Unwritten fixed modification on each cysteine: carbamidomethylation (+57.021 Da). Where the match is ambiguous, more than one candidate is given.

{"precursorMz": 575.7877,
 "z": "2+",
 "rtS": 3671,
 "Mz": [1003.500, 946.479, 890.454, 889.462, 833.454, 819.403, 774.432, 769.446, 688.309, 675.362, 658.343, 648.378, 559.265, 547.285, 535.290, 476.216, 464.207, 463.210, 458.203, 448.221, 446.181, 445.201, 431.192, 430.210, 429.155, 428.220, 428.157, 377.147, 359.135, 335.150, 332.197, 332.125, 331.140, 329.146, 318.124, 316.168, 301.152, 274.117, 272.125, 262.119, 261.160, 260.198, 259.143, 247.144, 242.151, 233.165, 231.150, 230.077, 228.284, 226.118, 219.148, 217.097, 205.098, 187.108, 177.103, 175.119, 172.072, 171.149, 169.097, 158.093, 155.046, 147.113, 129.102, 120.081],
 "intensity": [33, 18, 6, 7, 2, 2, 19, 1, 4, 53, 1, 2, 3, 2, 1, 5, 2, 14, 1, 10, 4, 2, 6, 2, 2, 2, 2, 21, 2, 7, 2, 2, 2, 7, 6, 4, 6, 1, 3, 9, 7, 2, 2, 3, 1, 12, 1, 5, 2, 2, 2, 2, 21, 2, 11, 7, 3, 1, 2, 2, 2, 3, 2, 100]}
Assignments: 175.119 -> y1 +R, 335.150 -> y2 +C, 463.210 -> y3 +Q, 675.362 -> y5 +VL, 774.432 -> y6 +V, 889.462 -> y7 +D, 946.479 -> y8 +G, 1003.500 -> y9 +G, 205.098 -> b2 +FG, 262.119 -> b3 +G, 377.147 -> b4 +D, 476.216 -> b5 +V, 158.093 -> y1-NH3, 318.124 -> y2-NH3, 445.201 -> y3-H2O, 446.181 -> y3-NH3, 559.265 -> y4-NH3, 658.343 -> y5-NH3, 359.135 -> b4-H2O, 458.203 -> b5-H2O, 177.103 -> a2, 448.221 -> a5, 230.077 -> internal GGD, 242.151 -> internal LQ, 272.125 -> internal GDV, 329.146 -> internal GGDV, 120.081 -> Imm-F
Shortlist:
* FGGDVVLQCR: 0.99
Chemical formula: C49H79N15O15S | Theoretical neutral mass: 1149.5601 Da | Mass error: +0.7 ppm | Measured neutral mass: 1149.561 Da | Order not shown by the fragments: V6-L7

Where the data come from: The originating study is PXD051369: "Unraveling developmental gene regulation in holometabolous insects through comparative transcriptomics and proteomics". The sample was sourced from Bombyx mori. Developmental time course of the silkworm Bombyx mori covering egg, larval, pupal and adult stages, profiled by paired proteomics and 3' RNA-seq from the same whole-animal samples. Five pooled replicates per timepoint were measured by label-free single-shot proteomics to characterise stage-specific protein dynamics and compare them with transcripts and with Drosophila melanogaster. The sample: material: whole animal; time: pupa, day 3 post-pupation; stage: pupa. Proteins were digested with trypsin. How were the spectra acquired? On Orbitrap Exploris 480, using HCD.